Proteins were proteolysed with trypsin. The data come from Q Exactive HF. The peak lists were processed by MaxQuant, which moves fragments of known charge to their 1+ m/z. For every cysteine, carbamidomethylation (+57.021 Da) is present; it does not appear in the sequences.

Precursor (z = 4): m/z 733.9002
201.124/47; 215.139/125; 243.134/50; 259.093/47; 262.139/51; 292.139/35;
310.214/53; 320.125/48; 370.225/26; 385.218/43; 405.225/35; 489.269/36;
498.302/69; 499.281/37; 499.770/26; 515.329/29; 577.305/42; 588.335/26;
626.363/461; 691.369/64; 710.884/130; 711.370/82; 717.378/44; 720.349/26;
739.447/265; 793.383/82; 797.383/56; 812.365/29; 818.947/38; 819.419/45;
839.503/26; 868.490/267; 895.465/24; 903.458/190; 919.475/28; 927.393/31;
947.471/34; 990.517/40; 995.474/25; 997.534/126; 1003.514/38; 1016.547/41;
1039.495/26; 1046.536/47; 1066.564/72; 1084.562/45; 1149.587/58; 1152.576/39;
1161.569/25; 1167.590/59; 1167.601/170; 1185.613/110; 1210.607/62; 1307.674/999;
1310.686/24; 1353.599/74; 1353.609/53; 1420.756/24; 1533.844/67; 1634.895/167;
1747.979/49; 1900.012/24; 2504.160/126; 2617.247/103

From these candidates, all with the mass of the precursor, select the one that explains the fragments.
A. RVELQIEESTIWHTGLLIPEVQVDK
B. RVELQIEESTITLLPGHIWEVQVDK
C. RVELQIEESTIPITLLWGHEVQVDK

B, peptide RVELQIEESTITLLPGHIWEVQVDK. The b and y ion matches total 15 for A, 22 for B and 16 for C.

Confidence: 99%
Peak annotations: y2 at 262.139, y4 at 489.269, y5 at 588.335, y6 at 717.378, y7 at 903.458, y8 at 1016.547, y9++ at 577.305, y11 at 1307.674, y12 at 1420.756, y12++ at 710.884, y13 at 1533.844, y14 at 1634.895, y15 at 1747.979, b3 at 385.218, b4 at 498.302, b5 at 626.363, b6 at 739.447, b6++ at 370.225, b7 at 868.490, b8 at 997.534, b9 at 1084.562, b10 at 1185.613, y8-H2O++ at 499.770, b9-H2O at 1066.564, b10-H2O at 1167.601, b12-H2O++ at 691.369, b17-NH3 at 1900.012, internal TI at 215.139, internal EL at 243.134, internal EE at 259.093, internal PGH at 292.139, internal LPGH at 405.225, internal PGHIWE at 720.349